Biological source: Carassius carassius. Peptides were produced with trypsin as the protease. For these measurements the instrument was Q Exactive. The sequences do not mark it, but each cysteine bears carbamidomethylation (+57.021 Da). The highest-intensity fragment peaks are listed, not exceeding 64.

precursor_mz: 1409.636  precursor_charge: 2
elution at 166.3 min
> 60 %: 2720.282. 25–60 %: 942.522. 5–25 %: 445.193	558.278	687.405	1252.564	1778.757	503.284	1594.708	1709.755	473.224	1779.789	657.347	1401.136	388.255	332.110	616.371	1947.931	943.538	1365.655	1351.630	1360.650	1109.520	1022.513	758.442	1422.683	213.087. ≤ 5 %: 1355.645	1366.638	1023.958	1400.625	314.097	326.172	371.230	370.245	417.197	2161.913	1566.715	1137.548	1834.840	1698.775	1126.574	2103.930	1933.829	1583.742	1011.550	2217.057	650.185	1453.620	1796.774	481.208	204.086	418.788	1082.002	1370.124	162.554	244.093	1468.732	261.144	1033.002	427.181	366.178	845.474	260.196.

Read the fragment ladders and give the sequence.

Neutral precursor mass: 2817.257 Da, from m/z 1409.636 at charge 2+.

y fragments, read from the C-terminus, starting with one water and one proton (19.018):
y2 260.196: +241.178 = tentatively K + L/I, order unknown
y3 388.255: +128.059 = Q
y4 503.284: +115.029 = D
y5 616.371: +113.087 = L/I
y6 687.405: +71.034 = A
y7 758.442: +71.037 = A
y8 845.474: +87.032 = S
y9 942.522: +97.048 = P
y10 1109.520: +166.998 = S(+79.97)
y ion 1453.620: +344.100 = a gap that this step does not resolve
y ion 1566.715: +113.095 = L/I
y ion 1796.774: +230.059 = a gap consistent with D + D
y ion 1933.829: +137.055 = H
Whole peptide (MH+) minus the last y ion: 884.44 = a gap that this step does not resolve

Stepping through the b ions from the N-terminus, beginning from a proton (1.007):
b ion 332.110: +331.103 = a gap that this step does not resolve
b ion 445.193: +113.083 = L/I
b ion 558.278: +113.085 = L/I
b ion 657.347: +99.069 = V
b ion 1022.513: +365.166 = a gap that this step does not resolve
b ion 1137.548: +115.035 = D
b ion 1252.564: +115.016 = D
b ion 1365.655: +113.091 = L/I
b ion 1422.683: +57.028 = G
b ion 1709.755: +287.072 = a gap that this step does not resolve

The complement of y 1933.829 lies 228.10 from b 657.347: tentatively D + L/I, or E + V, or M + P, or N + N, order unknown

These steps get as far as [gap 331.103]LLV[gap 228.10]HDDLG[gap 287.072]S(ph)PSAALDQ[gap 241.178], leaving the gaps open. Read L as L or I.

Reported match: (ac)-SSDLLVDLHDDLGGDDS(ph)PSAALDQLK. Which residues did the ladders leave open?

331.103 Da is (ac)-SSD, whose residues add up to 331.102.
228.10 Da is DL, whose residues add up to 228.111.
287.072 Da is GDD, whose residues add up to 287.075.
241.178 Da is LK, whose residues add up to 241.179.
The whole peptide comes to 2817.259 Da, against 2817.257 measured.

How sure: firm
Fragment ions: 244.09 = int. DQ, 260.20 = y2, 314.10 = b3-H2O, 332.11 = b3, 366.18 = int. DLH, 370.25 = y3-H2O, 371.23 = y3-NH3, 388.26 = y3, 417.20 = a4, 427.18 = b4-H2O, 445.19 = b4, 481.21 = int. DLHD, 503.28 = y4, 558.28 = b5, 616.37 = y5, 657.35 = b6, 687.41 = y6, 758.44 = y7, 845.47 = y8, 942.52 = y9, 1011.55 = y10-H3PO4, 1022.51 = b9, 1023.96 = y19(2+), 1082.00 = y21-H3PO4(2+), 1109.52 = y10, 1126.57 = y11-H3PO4, 1137.55 = b10, 1252.56 = b11, 1355.65 = y14-H3PO4, 1360.65 = precursor-H3PO4(2+), 1365.66 = b12, 1400.63 = precursor-H2O(2+), 1401.14 = precursor-NH3(2+), 1422.68 = b13, 1453.62 = y14, 1468.73 = y15-H3PO4, 1566.72 = y15, 1583.74 = y16-H3PO4, 1594.71 = b15, 1698.78 = y17-H3PO4, 1709.76 = b16, 1778.76 = b17-H3PO4, 1796.77 = y17, 1933.83 = y18, 2161.91 = y20